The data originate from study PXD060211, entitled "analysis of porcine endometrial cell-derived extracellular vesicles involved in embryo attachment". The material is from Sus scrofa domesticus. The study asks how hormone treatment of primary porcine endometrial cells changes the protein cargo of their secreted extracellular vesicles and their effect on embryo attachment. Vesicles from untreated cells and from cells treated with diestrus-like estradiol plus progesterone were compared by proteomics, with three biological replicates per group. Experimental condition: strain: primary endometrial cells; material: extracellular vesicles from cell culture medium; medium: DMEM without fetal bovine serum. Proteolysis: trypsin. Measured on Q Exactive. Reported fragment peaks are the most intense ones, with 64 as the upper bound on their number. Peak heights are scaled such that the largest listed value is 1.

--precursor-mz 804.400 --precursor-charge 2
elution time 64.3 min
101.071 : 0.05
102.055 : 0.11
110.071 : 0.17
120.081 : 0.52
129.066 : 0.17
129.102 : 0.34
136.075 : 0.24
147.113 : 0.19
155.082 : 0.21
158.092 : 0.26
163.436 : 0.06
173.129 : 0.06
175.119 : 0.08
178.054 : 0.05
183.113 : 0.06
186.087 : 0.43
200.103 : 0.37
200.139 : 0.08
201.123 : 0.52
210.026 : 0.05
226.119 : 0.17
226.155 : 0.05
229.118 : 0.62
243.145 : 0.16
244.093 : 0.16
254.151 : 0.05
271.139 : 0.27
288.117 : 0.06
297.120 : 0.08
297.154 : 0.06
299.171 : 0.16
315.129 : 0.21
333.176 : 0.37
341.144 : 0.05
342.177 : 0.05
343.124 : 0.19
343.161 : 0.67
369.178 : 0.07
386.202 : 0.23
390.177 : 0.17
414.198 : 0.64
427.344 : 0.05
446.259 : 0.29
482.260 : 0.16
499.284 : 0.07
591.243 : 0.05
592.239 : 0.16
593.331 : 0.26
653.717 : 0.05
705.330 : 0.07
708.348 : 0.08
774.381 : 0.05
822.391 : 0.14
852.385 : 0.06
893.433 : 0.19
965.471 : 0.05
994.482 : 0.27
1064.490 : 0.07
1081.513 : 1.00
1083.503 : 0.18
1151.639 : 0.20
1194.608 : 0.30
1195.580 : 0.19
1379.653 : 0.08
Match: VENAISTANDFLGEK [0.99]
Intensity explained: 65%; Bond coverage: 12 of 14; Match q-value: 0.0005
Fragment ions:
- 1081.513: y10
- 343.161: b3
- 414.198: b4
- 229.118: b2
- 120.081: immonium F
- 201.123: a2
- 186.087: internal-NA
- 333.176: y3
- 129.102: y1-H2O
- 1194.608: y11
- 446.259: y4
- 994.482: y9
- 158.092: internal-NA-CO
- 593.331: y5
- 386.202: a4
- 315.129: internal-ENA
- 893.433: y8
- 147.113: y1
- 244.093: internal-EN
- 299.171: internal-NAI
- 822.391: y7
- 102.055: immonium E
- 708.348: y6
- 297.120: internal-ENA-H2O
- 1064.490: y10-NH3